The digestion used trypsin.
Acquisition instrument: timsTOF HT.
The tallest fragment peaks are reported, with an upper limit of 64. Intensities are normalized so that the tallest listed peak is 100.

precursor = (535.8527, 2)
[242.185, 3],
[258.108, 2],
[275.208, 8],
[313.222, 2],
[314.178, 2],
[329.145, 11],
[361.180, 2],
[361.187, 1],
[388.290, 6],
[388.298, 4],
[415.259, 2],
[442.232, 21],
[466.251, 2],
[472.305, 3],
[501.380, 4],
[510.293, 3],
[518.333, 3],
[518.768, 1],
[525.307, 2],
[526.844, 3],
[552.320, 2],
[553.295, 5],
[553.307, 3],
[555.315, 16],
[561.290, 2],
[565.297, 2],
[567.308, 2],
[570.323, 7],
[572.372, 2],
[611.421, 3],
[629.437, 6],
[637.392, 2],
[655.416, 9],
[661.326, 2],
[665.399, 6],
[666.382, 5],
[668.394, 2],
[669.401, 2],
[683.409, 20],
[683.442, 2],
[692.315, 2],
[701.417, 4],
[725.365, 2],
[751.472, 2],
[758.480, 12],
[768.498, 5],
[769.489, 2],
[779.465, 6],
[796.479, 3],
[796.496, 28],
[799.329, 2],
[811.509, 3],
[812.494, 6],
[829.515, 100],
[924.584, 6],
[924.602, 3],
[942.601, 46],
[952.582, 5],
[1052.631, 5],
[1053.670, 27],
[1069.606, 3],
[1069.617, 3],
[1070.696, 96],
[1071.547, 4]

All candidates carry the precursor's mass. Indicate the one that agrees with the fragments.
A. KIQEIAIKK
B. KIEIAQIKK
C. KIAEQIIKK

C: KIAEQIIKK. Matched b and y ions: 9 for A, 9 for B and 14 for C.

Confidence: 99%
Fragment ions:
- 275.21: y2
- 388.29: y3
- 501.38: y4
- 629.44: y5
- 758.48: y6
- 829.52: y7
- 415.26: y7 2+
- 942.60: y8
- 242.19: b2
- 313.22: b3
- 570.32: b5
- 683.41: b6
- 796.50: b7
- 924.58: b8
- 811.51: y7-H2O
- 812.49: y7-NH3
- 552.32: b5-H2O
- 553.30: b5-NH3
- 665.40: b6-H2O
- 666.38: b6-NH3
- 779.47: b7-NH3
- 655.42: a6
- 768.50: a7
- 526.84: parent-H2O 2+
- 1070.70: parent
- 258.11: int(EQ)
- 329.15: int(AEQ)
- 442.23: int(IAEQ)